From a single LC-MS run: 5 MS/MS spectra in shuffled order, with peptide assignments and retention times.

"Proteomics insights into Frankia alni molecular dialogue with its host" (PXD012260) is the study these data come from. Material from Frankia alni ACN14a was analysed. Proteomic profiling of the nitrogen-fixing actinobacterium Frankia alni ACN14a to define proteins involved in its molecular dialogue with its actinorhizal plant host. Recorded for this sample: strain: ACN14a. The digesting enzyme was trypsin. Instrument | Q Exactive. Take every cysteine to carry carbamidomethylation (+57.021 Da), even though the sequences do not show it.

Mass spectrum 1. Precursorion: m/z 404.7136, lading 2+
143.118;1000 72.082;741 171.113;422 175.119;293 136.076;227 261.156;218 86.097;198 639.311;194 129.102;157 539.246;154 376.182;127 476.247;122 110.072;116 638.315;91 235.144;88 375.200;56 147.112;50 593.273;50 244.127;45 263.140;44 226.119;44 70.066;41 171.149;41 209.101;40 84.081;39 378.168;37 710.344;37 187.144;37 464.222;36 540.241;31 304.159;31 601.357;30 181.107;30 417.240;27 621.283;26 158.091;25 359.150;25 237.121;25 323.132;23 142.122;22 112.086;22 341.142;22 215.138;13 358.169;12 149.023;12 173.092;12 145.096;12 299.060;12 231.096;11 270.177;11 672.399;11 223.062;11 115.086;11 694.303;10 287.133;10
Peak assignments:
y1+ +K: 147.112
y2+ +N: 261.156
y3+ +D: 376.182
y4+ +Y: 539.246
y5+ +V: 638.315
b2+ +AV: 171.113
y1-H2O+: 129.102
y2-NH3+: 244.127
y3-H2O+: 358.169
y5-NH3+: 621.283
a2+: 143.118
int(VY-CO): 235.144
int(VY): 263.140
int(VYD): 378.168
immonium V: 72.082
immonium K-NH3: 84.081
immonium Y: 136.076
Possible sequences:
1. AVVYDNK, probability 0.99
Eluted at 14.0 min

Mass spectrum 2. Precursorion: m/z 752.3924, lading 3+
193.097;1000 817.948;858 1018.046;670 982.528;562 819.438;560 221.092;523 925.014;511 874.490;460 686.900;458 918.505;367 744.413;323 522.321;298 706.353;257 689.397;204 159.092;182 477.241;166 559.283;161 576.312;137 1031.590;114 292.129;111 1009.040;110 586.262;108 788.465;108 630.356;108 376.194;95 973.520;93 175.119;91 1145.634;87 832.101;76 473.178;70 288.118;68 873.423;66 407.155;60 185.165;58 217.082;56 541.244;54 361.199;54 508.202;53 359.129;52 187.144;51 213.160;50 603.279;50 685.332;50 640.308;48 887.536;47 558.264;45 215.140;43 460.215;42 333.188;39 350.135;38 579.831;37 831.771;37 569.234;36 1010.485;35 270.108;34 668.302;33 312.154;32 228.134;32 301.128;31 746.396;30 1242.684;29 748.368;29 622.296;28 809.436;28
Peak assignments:
y1+ +R: 175.119
y4+ +GGS: 376.194
y5+ +T: 477.241
y6+ +V: 576.312
y7+ +L: 689.397
y8+ +V: 788.465
y9+ +V: 887.536
y10++ +R: 522.321
y11++ +D: 579.831
y12++ +T: 630.356
y13++ +L: 686.900
y14++ +D: 744.413
y15++ +F: 817.948
y16++ +L: 874.490
y17++ +T: 925.014
y18++ +D: 982.528
y19++ +A: 1018.046
b2+ +GY: 221.092
b3+ +A: 292.129
b4+ +D: 407.155
b5+ +T: 508.202
y5-NH3+: 460.215
y6-NH3+: 559.283
y12-NH3+: 1242.684
y15-NH3++: 809.436
y18-H2O++: 973.520
y19-H2O++: 1009.040
b6-H2O+: 603.279
a2+: 193.097
parent-H2O+++: 746.396
int(VL-CO): 185.165
int(TL-CO): 187.144
int(VL): 213.160
int(TL): 215.140
int(DT): 217.082
int(ADT-H2O): 270.108
int(ADT): 288.118
int(YAD): 350.135
Possible sequences:
1. GYADTLFDLTDRVVLVTGGSR, probability 0.99
Eluted at 59.1 min

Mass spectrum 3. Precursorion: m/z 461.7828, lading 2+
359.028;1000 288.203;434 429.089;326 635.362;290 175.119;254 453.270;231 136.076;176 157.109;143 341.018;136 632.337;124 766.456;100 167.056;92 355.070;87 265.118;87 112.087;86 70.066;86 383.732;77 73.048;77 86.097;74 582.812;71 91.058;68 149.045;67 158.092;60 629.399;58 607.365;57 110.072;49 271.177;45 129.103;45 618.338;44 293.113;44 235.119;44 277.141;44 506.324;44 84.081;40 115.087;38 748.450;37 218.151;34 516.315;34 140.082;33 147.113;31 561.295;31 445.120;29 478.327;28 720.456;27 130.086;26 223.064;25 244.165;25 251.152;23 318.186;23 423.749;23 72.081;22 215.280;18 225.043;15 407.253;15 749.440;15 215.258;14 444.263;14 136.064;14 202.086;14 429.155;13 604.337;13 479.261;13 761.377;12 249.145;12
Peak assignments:
y1+ +R: 175.119
y2+ +L: 288.203
y4+ +VE: 516.315
y5+ +L: 629.399
y6+ +H: 766.456
y6++: 383.732
b3+ +RHL: 407.253
b4+ +V: 506.324
b5+ +E: 635.362
b5++: 318.186
b6+ +L: 748.450
y1-H2O+: 157.109
y1-NH3+: 158.092
y2-NH3+: 271.177
y6-NH3+: 749.440
b2-NH3+: 277.141
b5-NH3+: 618.338
a4+: 478.327
a5+: 607.365
a6+: 720.456
parent-NH3++: 453.270
int(HLVE): 479.261
immonium V: 72.081
immonium L/I: 86.097
immonium H: 110.072
immonium R-NH3: 112.087
Possible sequences:
1. RHLVELR, probability 0.99
Eluted at 15.8 min

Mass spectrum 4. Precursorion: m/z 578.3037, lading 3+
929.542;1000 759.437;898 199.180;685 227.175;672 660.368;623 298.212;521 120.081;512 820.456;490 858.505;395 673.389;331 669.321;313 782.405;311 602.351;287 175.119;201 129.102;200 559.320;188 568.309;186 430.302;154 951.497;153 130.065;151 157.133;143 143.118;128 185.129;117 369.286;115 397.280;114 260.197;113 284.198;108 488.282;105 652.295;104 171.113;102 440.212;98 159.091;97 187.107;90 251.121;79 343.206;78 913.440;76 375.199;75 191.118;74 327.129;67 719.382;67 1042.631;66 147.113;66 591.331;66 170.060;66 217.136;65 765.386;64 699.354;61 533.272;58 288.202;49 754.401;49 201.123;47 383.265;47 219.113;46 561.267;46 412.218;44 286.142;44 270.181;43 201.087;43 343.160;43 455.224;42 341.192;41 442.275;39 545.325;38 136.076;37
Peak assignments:
y1+ +K: 147.113
y2+ +L: 260.197
y4+ +GL: 430.302
y5+ +D: 545.325
y6+ +G: 602.351
y7+ +A: 673.389
y8+ +F: 820.456
y9+ +M: 951.497
b6+: 669.321
b7+ +I: 782.405
b8+ +M: 913.440
y1-H2O+: 129.102
a2+: 187.107
int(GLL): 284.198
int(DGL): 286.142
int(PDN): 327.129
int(DNI): 343.160
int(PDNI): 440.212
int(KPDN): 455.224
immonium F: 120.081
Possible sequences:
1. DVKPDNIMFAGDGLLK, probability 0.99
Likely also present: LLAVVTALAER [z=2] - y1+ 175.119, b2+ 227.175, b3+ 298.212, y3+ 375.199, b4+ 397.280, y4+ 488.282, y5+ 559.320, y6+ 660.368, y7+ 759.437, y8+ 858.505, y9+ 929.542, y10+ 1042.631
Eluted at 54.0 min

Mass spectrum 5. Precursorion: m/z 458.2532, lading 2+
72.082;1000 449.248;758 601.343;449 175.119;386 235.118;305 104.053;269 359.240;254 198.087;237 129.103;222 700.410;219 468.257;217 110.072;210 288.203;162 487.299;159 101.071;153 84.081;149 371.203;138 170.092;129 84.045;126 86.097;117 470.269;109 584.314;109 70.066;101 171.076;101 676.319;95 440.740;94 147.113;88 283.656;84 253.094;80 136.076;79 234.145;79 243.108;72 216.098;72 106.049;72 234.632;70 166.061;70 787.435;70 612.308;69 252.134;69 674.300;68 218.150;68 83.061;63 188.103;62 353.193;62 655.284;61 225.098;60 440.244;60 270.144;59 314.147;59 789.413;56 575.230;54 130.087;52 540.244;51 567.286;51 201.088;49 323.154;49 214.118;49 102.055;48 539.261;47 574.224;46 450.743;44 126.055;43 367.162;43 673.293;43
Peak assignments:
y1+ +R: 175.119
y2+ +L: 288.203
y3+ +A: 359.240
y4+ +Q: 487.299
y5+ +N: 601.343
y6+ +V: 700.410
y7+ +S: 787.435
b2+ +QS: 216.098
y4-NH3+: 470.269
y5-NH3+: 584.314
b2-H2O+: 198.087
b5-H2O+: 539.261
b5-NH3+: 540.244
a1+: 101.071
a2+: 188.103
parent-H2O++: 449.248
int(VN): 214.118
int(NQ): 243.108
int(NQA): 314.147
immonium V: 72.082
immonium Q-NH3: 84.045
immonium L/I: 86.097
Possible sequences:
1. QSVNQALR, probability 0.99
Likely also present: AYHDSVVMPHSK [z=3] - y1+ 147.113, y2+ 234.145, y3+ 371.203, y4+ 468.257, b5+ 574.224, b6+ 673.293
Eluted at 16.8 min